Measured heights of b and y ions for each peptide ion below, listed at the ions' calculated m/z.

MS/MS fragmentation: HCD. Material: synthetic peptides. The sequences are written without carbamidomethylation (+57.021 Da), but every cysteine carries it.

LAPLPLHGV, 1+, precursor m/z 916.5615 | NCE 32
282.181	12	b(3)
312.167	78	y(3)
395.265	6	b(4)
425.251	4	y(4)
492.318	6	b(5)
522.303	100	y(5)
605.402	5	b(6)
635.388	5	y(6)
732.440	52	y(7)
742.461	16	b(7)
799.482	6	b(8)
803.477	7	y(8)

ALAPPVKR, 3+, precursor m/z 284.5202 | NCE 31
175.119	16	y(1)
185.128	7	b(2)
250.171	21	y(4)++
298.698	46	y(5)++
303.214	5	y(2)
334.216	2	y(6)++
402.282	8	y(3)
499.335	100	y(4)
596.388	18	y(5)

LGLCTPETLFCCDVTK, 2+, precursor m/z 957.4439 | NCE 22
147.113	5	y(1)
248.160	11	y(2)
284.197	8	b(3)
347.229	4	y(3)
444.228	19	b(4)
462.256	3	y(4)
545.275	41	b(5)
622.286	6	y(5)
685.310	9	y(11)++
735.834	4	y(12)++
771.371	8	b(7)
782.317	18	y(6)
815.849	21	y(13)++
872.418	18	b(8)
900.902	7	y(15)++
929.386	32	y(7)
985.502	13	b(9)
1042.470	11	y(8)
1132.571	7	b(10)
1143.517	10	y(9)
1272.560	4	y(10)
1292.601	2	b(11)
1369.613	100	y(11)
1470.660	24	y(12)
1630.691	2	y(13)
1666.727	2	b(14)

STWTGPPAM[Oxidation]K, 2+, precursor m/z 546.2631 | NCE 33
147.113	12	y(1)
189.087	18	b(2)
280.149	5	y(5)++
294.148	14	y(2)
308.660	2	y(6)++
365.185	6	y(3)
375.166	5	b(3)
452.223	3	y(8)++
462.238	20	y(4)
476.214	3	b(4)
559.291	77	y(5)
616.312	100	y(6)
717.360	74	y(7)
727.341	3	b(7)
903.439	18	y(8)

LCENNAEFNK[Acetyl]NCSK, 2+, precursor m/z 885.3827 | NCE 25
147.113	7	y(1)
234.145	17	y(2)
274.122	50	b(2)
394.175	23	y(3)
403.165	23	b(3)
508.218	52	y(4)
517.208	14	b(4)
627.283	1	y(10)++
631.250	18	b(5)
678.324	33	y(5)
684.304	2	y(11)++
702.288	22	b(6)
748.825	13	y(12)++
792.367	72	y(6)
812.330	1	b(13)++
828.841	28	y(13)++
831.330	14	b(7)
939.435	100	y(7)
978.399	8	b(8)
1068.478	96	y(8)
1092.442	4	b(9)
1139.515	58	y(9)
1253.558	32	y(10)
1262.547	12	b(10)
1367.601	37	y(11)
1376.590	4	b(11)
1496.643	46	y(12)
1536.621	3	b(12)

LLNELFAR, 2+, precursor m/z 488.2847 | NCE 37
175.119	22	y(1)
227.175	14	b(2)
246.156	9	y(2)
341.218	3	b(3)
393.224	23	y(3)
470.261	1	b(4)
506.309	33	y(4)
635.351	21	y(5)
749.394	100	y(6)
862.478	21	y(7)

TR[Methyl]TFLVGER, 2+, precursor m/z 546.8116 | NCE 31
175.119	100	y(1)
272.172	9	b(2)
304.162	3	y(2)
317.190	1	b(5)++
361.183	18	y(3)
373.219	5	b(3)
459.756	6	b(8)++
460.251	23	y(4)
496.288	13	y(8)++
520.288	9	b(4)
573.336	24	y(5)
633.372	28	b(5)
720.404	33	y(6)
732.440	47	b(6)
789.462	23	b(7)
821.452	100	y(7)
918.504	80	b(8)

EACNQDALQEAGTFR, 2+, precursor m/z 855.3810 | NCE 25
175.119	14	y(1)
201.087	3	b(2)
322.187	21	y(2)
361.118	20	b(3)
423.235	15	y(3)
475.161	8	b(4)
480.257	69	y(4)
551.294	59	y(5)
603.219	16	b(5)
618.304	3	y(11)++
675.326	4	y(12)++
680.336	74	y(6)
718.246	10	b(6)
755.341	41	y(13)++
789.283	11	b(7)
790.860	3	y(14)++
808.395	100	y(7)
902.367	12	b(8)
921.479	69	y(8)
992.516	55	y(9)
1030.426	8	b(9)
1107.543	74	y(10)
1159.468	6	b(10)
1230.505	6	b(11)
1235.601	25	y(11)
1287.527	2	b(12)
1349.644	29	y(12)
1509.675	2	y(13)

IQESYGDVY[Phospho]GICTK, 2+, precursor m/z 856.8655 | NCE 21
147.113	5	y(1)
242.150	69	b(2)
248.160	4	y(2)
371.193	40	b(3)
408.191	40	y(3)
458.225	20	b(4)
578.297	23	y(5)
621.288	22	b(5)
678.309	7	b(6)
736.294	35	y(12)++
793.336	6	b(7)
800.323	34	y(13)++
821.326	47	y(6)
892.405	16	b(8)
920.395	18	y(7)
1035.422	23	y(8)
1092.443	100	y(9)
1135.434	6	b(9)
1255.506	34	y(10)
1305.540	23	b(11)
1342.538	46	y(11)
1471.581	60	y(12)

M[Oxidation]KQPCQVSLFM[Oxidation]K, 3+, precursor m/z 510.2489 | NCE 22
147.113	3	y(1)
276.138	5	b(2)
294.148	5	y(2)
321.170	5	y(5)++
331.143	15	b(5)++
370.704	8	y(6)++
395.173	49	b(6)++
404.196	13	b(3)
434.733	3	y(7)++
441.217	15	y(3)
444.707	49	b(7)++
488.223	10	b(8)++
501.249	5	b(4)
554.301	15	y(4)
563.275	15	y(9)++
618.299	5	b(10)++
641.333	100	y(5)
661.280	10	b(5)
691.352	8	y(11)++
740.401	36	y(6)
789.338	10	b(6)
868.460	13	y(7)

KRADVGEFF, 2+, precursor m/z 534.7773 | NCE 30
166.086	46	y(1)
285.203	1	b(2)
313.155	49	y(2)
378.704	27	b(7)++
452.238	50	b(8)++
471.267	13	b(4)
570.336	11	b(5)
627.357	13	b(6)
756.400	100	b(7)
903.468	36	b(8)

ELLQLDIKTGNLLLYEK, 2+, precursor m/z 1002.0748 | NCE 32
147.113	38	y(1)
243.134	100	b(2)
276.155	39	y(2)
356.218	32	b(3)
439.219	76	y(3)
477.287	4	b(8)++
484.277	36	b(4)
552.303	47	y(4)
589.843	4	y(10)++
597.361	18	b(5)
613.343	10	b(11)++
646.385	5	y(11)++
665.387	19	y(5)
669.885	9	b(12)++
703.898	5	y(12)++
712.388	24	b(6)
726.427	4	b(13)++
760.440	5	y(13)++
778.471	9	y(6)
824.469	10	y(14)++
825.472	15	b(7)
881.011	14	y(15)++
892.514	4	y(7)
937.554	3	y(16)++
949.535	25	y(8)
953.567	3	b(8)
1050.583	46	y(9)
1054.614	7	b(9)
1178.678	46	y(10)
1225.679	6	b(11)
1291.762	33	y(11)
1338.763	8	b(12)
1406.789	45	y(12)
1519.873	33	y(13)
1564.931	4	b(14)
1647.932	8	y(14)

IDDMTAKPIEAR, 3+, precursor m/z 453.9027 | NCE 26
175.119	1	y(1)
229.118	9	b(2)
246.156	10	y(2)
293.171	6	y(5)++
344.145	5	b(3)
357.219	2	y(6)++
375.199	2	y(3)
392.737	1	y(7)++
443.261	10	y(8)++
488.283	2	y(4)
508.781	12	y(9)++
557.776	2	b(10)++
566.295	38	y(10)++
585.336	33	y(5)
623.808	100	y(11)++
713.430	5	y(6)
784.468	5	y(7)
885.515	3	y(8)

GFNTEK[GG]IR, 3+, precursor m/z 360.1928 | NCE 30
175.119	81	y(1)
205.097	27	b(2)
265.674	4	y(3)++
288.203	82	y(2)
319.140	3	b(3)
330.195	2	y(4)++
380.719	18	y(5)++
530.341	100	y(3)
659.383	93	y(4)
760.431	32	y(5)
874.474	1	y(6)